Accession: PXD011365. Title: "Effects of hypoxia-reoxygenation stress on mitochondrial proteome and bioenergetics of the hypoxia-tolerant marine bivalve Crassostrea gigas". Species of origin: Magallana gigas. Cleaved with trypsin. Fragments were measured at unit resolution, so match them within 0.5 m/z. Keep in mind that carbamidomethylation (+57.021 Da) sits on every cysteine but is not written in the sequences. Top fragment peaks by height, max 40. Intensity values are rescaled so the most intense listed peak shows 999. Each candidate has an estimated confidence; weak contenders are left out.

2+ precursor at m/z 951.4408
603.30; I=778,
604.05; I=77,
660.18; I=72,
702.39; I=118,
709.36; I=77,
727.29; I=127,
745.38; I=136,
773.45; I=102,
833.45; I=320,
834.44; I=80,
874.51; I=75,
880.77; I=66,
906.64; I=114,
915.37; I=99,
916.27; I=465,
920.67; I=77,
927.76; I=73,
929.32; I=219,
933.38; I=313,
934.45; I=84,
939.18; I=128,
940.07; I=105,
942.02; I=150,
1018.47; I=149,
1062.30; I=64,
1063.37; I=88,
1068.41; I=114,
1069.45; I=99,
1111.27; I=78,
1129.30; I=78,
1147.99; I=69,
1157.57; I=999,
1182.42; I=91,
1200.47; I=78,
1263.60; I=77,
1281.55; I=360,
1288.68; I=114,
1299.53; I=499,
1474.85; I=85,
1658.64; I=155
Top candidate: EYFSSMPWTAVPFDPK (confidence 90%)
Chemical formula: C91H124N18O25S
Calculated mass: 1900.8706 Da
Precursor error: -1.9 ppm
Explained intensity: 52%
Cleavages seen: 7 of 15
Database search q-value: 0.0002
Neutral mass: 1900.867 Da
Order not fixed by the main ion series: E1-S5, P7-W8, P12-D14, P15-K16
Ions assigned:
603.30; I=778 [y5+],
604.05; I=77 [?],
660.18; I=72 [?],
702.39; I=118 [y6+],
709.36; I=77 [?],
727.29; I=127 [b6-H2O+],
745.38; I=136 [b6+],
773.45; I=102 [y7+],
833.45; I=320 [?],
834.44; I=80 [?],
874.51; I=75 [y8+],
880.77; I=66 [?],
906.64; I=114 [?],
915.37; I=99 [?],
916.27; I=465 [?],
920.67; I=77 [?],
927.76; I=73 [?],
929.32; I=219 [?],
933.38; I=313 [?],
934.45; I=84 [?],
939.18; I=128 [?],
940.07; I=105 [?],
942.02; I=150 [?],
1018.47; I=149 [?],
1062.30; I=64 [?],
1063.37; I=88 [?],
1068.41; I=114 [?],
1069.45; I=99 [?],
1111.27; I=78 [?],
1129.30; I=78 [?],
1147.99; I=69 [?],
1157.57; I=999 [y10+],
1182.42; I=91 [b10-H2O+],
1200.47; I=78 [b10+],
1263.60; I=77 [?],
1281.55; I=360 [b11-H2O+],
1288.68; I=114 [y11+],
1299.53; I=499 [b11+],
1474.85; I=85 [?],
1658.64; I=155 [b14+]